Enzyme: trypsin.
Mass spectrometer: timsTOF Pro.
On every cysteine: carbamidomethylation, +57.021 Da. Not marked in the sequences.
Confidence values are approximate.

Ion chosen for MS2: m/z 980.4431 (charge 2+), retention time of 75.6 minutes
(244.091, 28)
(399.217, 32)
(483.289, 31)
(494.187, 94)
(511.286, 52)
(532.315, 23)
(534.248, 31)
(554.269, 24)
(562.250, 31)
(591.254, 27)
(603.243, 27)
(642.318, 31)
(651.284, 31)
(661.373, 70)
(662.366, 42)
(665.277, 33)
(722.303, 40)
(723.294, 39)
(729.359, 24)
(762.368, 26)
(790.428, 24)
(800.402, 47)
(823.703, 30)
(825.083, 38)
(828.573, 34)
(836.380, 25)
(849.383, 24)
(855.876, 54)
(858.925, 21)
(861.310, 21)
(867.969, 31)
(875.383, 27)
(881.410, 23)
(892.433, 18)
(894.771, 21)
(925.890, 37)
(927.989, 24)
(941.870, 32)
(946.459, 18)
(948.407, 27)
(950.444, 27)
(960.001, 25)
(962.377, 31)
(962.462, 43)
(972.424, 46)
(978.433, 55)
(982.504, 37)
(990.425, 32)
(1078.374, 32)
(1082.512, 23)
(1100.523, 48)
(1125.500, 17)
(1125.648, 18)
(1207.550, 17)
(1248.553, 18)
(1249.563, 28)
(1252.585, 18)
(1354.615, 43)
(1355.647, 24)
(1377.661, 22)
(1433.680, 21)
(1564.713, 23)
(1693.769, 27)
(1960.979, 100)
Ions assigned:
- y5, 534.248
- y7, 762.368
- y8, 849.383
- y9, 978.433
- y10, 1125.500
- b4, 494.187
- b6, 722.303
Proposed peptides:
1. YSNEIDLFESIDQDGSK: 90%
PTMs: none; Formula: C84H126N20O34; Explained intensity: 14%; Bond coverage: 7 of 16; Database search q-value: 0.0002; Observed mass: 1958.872 Da; Order not shown by the fragments: Y1-E4, I5-D6, I11-D12, Q13-K17